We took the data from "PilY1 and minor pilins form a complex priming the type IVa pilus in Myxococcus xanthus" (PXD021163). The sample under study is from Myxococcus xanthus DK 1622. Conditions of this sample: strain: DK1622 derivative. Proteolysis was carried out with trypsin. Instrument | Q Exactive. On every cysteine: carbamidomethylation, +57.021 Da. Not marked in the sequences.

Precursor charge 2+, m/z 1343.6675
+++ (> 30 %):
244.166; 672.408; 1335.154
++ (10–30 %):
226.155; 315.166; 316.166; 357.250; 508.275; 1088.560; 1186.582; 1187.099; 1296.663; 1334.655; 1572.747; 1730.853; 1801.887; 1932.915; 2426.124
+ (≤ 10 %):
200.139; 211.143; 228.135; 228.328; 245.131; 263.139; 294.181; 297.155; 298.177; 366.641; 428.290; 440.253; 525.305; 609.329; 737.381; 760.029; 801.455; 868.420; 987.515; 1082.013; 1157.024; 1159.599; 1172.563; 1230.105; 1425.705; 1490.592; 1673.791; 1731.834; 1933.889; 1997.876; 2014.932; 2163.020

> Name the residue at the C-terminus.
Lysine, i.e. K.

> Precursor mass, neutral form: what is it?
2685.320 Da, found by subtracting 1.00728 from the m/z and multiplying the difference by 2.

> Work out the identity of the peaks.
200.139: a2; 211.143: internal-PI; 226.155: y2-H2O; 228.135: b2; 244.166: y2; 245.131: internal-PF; 297.155: b3-H2O; 298.177: internal-SPI; 315.166: b3; 316.166: internal-PFA; 357.250: y3; 428.290: y4; 440.253: internal-PITQ; 508.275: b5-NH3; 525.305: b5; 609.329: b6-NH3; 672.408: y6; 737.381: b7-NH3; 801.455: y7; 868.420: b8-NH3; 987.515: y9; 1088.560: y10; 1157.024: b22-NH3²⁺; 1159.599: y11; 1186.582: y22²⁺; 1230.105: y23²⁺; 1296.663: y12; 1334.655: prec-H2O²⁺; 1335.154: prec-NH3²⁺; 1425.705: y13; 1730.853: y16; 1801.887: y17; 1932.915: y18; 1997.876: b19-NH3; 2014.932: b19; 2426.124: b23-NH3

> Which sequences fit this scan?
QVSPITQMAGTFEHATGEEPFALPK
Est. probability: 99%